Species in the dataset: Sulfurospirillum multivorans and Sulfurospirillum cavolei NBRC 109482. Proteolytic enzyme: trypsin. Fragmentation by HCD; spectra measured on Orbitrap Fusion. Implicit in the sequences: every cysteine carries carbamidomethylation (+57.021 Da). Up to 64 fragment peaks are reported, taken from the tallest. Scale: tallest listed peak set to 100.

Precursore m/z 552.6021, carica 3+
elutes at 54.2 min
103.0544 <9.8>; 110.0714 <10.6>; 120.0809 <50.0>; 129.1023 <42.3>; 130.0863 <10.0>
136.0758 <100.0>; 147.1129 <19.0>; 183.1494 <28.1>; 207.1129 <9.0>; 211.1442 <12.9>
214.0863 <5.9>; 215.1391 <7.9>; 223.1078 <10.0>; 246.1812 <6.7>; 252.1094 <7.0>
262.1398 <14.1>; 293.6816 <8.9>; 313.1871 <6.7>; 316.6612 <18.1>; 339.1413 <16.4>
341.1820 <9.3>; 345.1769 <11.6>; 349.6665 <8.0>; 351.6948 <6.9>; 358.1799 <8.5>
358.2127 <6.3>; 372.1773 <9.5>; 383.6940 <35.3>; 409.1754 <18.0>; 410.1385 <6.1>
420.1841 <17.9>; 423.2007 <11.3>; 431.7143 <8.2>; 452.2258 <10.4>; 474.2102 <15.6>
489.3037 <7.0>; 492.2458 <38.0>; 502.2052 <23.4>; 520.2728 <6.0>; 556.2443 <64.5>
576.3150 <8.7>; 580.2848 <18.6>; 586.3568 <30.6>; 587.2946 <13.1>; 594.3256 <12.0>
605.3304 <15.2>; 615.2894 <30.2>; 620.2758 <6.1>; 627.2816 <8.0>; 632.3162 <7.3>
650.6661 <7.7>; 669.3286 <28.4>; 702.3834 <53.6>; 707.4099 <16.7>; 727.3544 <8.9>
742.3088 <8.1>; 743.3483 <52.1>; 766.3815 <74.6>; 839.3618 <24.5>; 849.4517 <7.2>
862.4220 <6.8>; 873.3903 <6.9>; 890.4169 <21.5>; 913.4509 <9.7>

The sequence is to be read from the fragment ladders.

Neutral precursor mass: 1654.784 Da, from m/z 552.6021 at charge 3+.

The y ladder begins at 19.018 (water plus a proton) and is read from the C-terminus:
y1 147.1129: +128.0951 = K
y2 262.1398: +115.0269 = D
y3 409.1754: +147.0356 = M(+15.99)
y4 556.2443: +147.0689 = F
y5 669.3286: +113.0843 = L/I
y6 766.3815: +97.0529 = P
y7 913.4509: +147.0694 = F
From the final y ion to the full peptide (MH+): 742.34 = an unresolved gap

Here is the b series, read from the N-terminus and starting from a proton (1.007):
b(n) 502.2052: +501.1979 = an unresolved gap
b(n) 615.2894: +113.0842 = L/I
b(n) 743.3483: +128.0589 = Q
b(n) 890.4169: +147.0686 = F

The steps fix <501.1979>LQFPLFM(+15.99)DK, where a mass stands for residues that they leave open. Each L may be isoleucine.

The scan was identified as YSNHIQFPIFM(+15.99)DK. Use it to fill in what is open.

- YSNH: calculated 501.197, observed 501.1979
Its calculated mass is 1654.781 Da, and the precursor gives 1654.784.

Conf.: 99%
Fragment annotation: 110.0714: imm H; 120.0809: imm F; 129.1023: y1-18; 130.0863: y1-17; 136.0758: imm Y; 147.1129: y1; 183.1494: int. PI-28; 211.1442: int. PI; 223.1078: a2; 252.1094: int. NH; 262.1398: y2; 339.1413: int. SNH; 345.1769: y3-64; 351.6948: y6-64^2; 358.2127: int. FPI; 372.1773: b6^2; 383.6940: y6^2; 409.1754: y3; 410.1385: int. FM(+15.99)D; 452.2258: int. SNHI; 474.2102: a4; 492.2458: y4-64; 502.2052: b4; 556.2443: y4; 587.2946: a5; 605.3304: y5-64; 615.2894: b5; 620.2758: int. PIFM(+15.99)D; 669.3286: y5; 702.3834: y6-64; 743.3483: b6; 766.3815: y6; 849.4517: y7-64; 862.4220: a7; 873.3903: b7-17; 890.4169: b7; 913.4509: y7